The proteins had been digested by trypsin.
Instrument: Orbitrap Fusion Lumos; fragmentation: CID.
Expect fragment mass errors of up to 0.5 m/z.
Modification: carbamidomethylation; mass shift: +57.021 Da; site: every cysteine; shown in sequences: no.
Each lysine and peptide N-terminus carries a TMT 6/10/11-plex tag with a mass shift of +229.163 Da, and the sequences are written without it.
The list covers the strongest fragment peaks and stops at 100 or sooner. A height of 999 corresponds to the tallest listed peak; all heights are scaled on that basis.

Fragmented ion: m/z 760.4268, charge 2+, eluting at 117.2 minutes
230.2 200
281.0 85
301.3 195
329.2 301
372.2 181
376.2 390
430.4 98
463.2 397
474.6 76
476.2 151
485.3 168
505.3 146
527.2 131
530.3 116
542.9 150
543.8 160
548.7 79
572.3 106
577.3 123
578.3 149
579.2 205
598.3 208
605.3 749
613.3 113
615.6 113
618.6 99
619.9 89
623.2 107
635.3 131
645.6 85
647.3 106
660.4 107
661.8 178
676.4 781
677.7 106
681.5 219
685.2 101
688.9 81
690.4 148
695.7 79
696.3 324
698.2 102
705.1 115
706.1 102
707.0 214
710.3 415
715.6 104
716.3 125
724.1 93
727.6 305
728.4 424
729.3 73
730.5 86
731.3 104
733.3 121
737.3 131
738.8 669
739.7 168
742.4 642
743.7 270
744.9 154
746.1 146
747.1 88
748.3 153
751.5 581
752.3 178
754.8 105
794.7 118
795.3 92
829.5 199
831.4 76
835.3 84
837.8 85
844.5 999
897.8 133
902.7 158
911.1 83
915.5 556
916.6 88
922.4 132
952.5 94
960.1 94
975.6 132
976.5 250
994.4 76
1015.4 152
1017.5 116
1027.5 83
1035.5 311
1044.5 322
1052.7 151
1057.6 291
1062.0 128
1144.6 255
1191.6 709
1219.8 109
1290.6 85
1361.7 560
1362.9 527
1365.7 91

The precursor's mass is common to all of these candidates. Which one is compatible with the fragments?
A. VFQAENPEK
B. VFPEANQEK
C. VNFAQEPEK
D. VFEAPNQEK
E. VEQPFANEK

VFEAPNQEK, labeled D. Matches (b and y ions) = 10 for A, 10 for B, 9 for C, 13 for D and 8 for E.

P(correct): 0.99
Peak labels:
844.5  y5
676.4  b4
605.3  b3
1191.6  y8
751.5  precursor-H2O 2+
915.5  y6
376.2  y1
1044.5  y7
329.2  b1
1144.6  b8
301.3  a1
476.2  b2
505.3  y2
577.3  a3
916.6  y6 13C
1027.5  y7-NH3